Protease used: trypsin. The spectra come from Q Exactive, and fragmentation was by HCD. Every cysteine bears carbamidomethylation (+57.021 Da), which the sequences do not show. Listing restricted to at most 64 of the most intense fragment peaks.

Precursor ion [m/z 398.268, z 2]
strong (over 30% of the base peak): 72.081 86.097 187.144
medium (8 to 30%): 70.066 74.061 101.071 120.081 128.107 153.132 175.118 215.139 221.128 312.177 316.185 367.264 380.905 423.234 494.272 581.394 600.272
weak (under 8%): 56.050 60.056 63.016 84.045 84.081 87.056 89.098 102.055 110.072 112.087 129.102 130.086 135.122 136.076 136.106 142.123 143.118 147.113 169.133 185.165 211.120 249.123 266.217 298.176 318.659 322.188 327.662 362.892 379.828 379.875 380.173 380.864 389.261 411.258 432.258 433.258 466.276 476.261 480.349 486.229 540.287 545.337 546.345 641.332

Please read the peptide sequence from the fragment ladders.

Taking the precursor at m/z 398.268 with its charge of 2+, we get a neutral mass of 794.521 Da.

y series, C-terminal end first, starting from the mass of water plus a proton (19.018):
y1 153.132: +134.114 = K(+6.02)
y2 266.217: +113.085 = L/I
y3 367.264: +101.047 = T
y4 480.349: +113.085 = L/I
y5 581.394: +101.045 = T
Step from the final y ion to the whole peptide (MH+): 214.13 = tentatively L/I + T, order unknown

b-ion series, N-terminus onward, starting at 1.007 (a proton):
b2 215.139: +214.132 = tentatively L/I + T, order unknown
b3 316.185: +101.046 = T

From these steps alone: (214.132 Da)TLTLK[+6.0201]. Read L as L or I.

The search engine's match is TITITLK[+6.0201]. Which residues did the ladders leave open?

214.132 = TI (calculated 214.132)
Peptide mass: 794.521 Da (calculated).

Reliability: almost certain
Ion assignments: [(187.144, "a2"), (86.097, "immonium L/I"), (581.394, "y5"), (215.139, "b2"), (367.264, "y3"), (74.061, "a1"), (316.185, "b3"), (153.132, "y1"), (298.176, "b3-H2O"), (266.217, "y2"), (135.122, "y1-H2O"), (411.258, "b4-H2O"), (480.349, "y4"), (136.106, "y1-NH3"), (389.261, "prec-H2O 2+")]